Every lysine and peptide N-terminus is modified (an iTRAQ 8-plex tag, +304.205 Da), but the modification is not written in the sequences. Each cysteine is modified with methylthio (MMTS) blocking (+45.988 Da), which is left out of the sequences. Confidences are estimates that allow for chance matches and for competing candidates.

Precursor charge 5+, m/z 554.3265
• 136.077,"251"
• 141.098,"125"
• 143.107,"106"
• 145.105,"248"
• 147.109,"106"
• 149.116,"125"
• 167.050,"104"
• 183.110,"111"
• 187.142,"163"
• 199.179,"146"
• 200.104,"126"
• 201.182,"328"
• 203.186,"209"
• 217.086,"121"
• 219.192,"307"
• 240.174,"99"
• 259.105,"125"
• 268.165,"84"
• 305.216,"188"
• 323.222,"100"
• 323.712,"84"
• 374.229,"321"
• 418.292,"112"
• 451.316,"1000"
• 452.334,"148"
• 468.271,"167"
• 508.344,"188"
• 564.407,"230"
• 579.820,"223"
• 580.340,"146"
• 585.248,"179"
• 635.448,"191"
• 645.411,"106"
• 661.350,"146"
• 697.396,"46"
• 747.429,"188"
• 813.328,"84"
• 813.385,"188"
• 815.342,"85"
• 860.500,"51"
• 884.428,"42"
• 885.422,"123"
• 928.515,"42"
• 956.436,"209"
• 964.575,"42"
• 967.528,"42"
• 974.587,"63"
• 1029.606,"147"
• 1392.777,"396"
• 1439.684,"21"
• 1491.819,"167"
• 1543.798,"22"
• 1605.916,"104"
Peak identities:
451.316  y1 +K
564.407  y2 +I
635.448  y3 +A
468.271  b1 +Y
1029.606  b3 +KE
579.820  b4^2 +E
661.350  b5^2 +Y
1392.777  b6 +A
1491.819  b7 +V
967.528  b11^2
136.077  imm Y
Candidates:
#1 YKEEYAVLISEAQAIK 99%
Modified residues: only the fixed ones; Precursor mass error: +0.9 ppm; Explained intensity: 35%; Bonds covered: 10 of 15; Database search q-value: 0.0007; Protein match: Cytoplasmic dynein 1 heavy chain 1 (DYNC1H1, Q14204); Residues: 3447-3462; Species: Homo sapiens; Residues the ladder does not order: K2-E3, L8-E11, A12-Q13

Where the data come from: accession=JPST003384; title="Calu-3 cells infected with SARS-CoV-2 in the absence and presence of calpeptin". Biological source: Homo sapiens. The study examines how the proteome of the human lung adenocarcinoma cell line Calu-3 changes on SARS-CoV-2 infection. Infection was done with and without calpeptin, a cysteine protease inhibitor that acts on the viral protease Mpro and on host cathepsin L and calpain. Each sample was fractionated, apparently by cation exchange, and the fractions were analysed by LC-MS/MS. Protease: trypsin. Acquisition was done on TripleTOF 5600.